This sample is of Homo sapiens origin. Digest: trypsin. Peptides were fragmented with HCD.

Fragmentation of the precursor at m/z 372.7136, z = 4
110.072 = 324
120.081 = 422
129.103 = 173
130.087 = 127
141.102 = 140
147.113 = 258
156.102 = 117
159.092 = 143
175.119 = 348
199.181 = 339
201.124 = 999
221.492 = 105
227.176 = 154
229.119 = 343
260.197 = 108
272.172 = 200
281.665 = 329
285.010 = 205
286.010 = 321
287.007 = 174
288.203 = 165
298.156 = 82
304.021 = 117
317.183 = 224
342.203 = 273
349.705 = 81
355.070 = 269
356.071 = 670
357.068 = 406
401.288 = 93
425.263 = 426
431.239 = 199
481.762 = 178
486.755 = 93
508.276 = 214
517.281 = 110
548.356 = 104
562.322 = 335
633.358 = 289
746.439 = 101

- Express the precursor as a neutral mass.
  (m/z − 1.00728) × 4 = 1486.825 Da.

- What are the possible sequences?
  DIILATDLAHHLR
Reliability: 99%

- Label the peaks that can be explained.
  imm. H (110.072), y1+ (175.119), II-CO internal (199.181), a2+ (201.124), II internal (227.176), b2+ (229.119), y4++ (281.665), y2+ (288.203), y5++ (317.183), b3+ (342.203), y3+ (425.263), y7++ (431.239), y8++ (481.762), y9-H2O++ (508.276), y9++ (517.281), y4+ (562.322), y5+ (633.358), y6+ (746.439)

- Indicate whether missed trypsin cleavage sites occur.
  The peptide contains none.

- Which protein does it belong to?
  cGMP-dependent 3',5'-cyclic phosphodiesterase (PDE2A, O00408), residues 763 to 775.

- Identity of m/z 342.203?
  What appears at m/z 342.203 is b3+, namely the first 3 residues (DII), charge 1+.

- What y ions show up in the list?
  y1, y2, y3, y4, y5, y6, y7, y8 and y9.